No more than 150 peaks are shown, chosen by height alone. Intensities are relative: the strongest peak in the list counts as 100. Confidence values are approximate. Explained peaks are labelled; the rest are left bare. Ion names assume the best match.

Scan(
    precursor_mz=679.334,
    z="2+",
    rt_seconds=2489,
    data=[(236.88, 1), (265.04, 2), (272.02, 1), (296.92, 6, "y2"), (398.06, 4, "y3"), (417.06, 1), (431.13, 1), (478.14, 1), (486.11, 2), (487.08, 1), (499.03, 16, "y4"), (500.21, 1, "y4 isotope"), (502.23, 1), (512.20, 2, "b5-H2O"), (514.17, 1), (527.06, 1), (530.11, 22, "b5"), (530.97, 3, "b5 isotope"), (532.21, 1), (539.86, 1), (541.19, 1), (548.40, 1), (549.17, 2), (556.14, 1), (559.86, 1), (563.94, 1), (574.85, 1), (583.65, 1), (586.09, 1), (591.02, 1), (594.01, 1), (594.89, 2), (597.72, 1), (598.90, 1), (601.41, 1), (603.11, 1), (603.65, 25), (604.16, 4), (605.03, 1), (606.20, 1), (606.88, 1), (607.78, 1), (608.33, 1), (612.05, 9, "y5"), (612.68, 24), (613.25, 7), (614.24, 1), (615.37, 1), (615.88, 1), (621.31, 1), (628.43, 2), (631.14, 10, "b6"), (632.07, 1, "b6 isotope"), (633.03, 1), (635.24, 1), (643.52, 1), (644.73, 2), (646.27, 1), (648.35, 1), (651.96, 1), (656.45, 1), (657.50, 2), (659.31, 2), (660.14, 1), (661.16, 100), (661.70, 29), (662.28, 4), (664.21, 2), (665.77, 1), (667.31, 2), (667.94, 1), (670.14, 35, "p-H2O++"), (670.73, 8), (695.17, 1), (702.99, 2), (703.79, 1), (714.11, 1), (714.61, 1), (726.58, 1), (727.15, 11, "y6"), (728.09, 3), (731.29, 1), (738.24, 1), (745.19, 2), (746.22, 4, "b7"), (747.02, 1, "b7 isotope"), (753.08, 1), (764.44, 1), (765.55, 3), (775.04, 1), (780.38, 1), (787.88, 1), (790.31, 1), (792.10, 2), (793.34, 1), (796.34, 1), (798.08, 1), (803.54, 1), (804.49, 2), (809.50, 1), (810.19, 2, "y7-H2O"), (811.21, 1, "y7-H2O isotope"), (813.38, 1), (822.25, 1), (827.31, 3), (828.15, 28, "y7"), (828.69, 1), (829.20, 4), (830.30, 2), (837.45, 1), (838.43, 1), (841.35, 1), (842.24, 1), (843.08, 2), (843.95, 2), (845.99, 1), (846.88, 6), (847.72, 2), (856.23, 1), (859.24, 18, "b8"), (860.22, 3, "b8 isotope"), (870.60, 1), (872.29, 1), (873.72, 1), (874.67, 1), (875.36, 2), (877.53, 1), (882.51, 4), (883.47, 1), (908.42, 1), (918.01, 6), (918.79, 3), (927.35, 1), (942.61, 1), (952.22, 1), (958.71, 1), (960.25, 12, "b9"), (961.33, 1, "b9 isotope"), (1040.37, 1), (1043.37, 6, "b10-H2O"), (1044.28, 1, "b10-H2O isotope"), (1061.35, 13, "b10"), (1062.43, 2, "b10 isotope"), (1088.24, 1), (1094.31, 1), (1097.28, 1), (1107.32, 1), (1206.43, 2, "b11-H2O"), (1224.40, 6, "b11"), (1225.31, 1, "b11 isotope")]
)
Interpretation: LTCLVTDLTTYD [high, 99%]
PTMs: none | Molecular formula: C59H96N12O22S | Bond coverage: 7 of 11 | Neutral mass: 1356.653 Da | Peptide ends: one end was not made by the enzyme | Order taken from the database: L1-V5

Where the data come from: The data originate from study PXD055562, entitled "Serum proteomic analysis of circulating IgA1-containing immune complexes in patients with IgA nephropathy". In terms of species, the sample is from Homo sapiens. Digest: trypsin. Instrument: LTQ Orbitrap Velos. The fragment scans are low resolution (about ±0.5 m/z).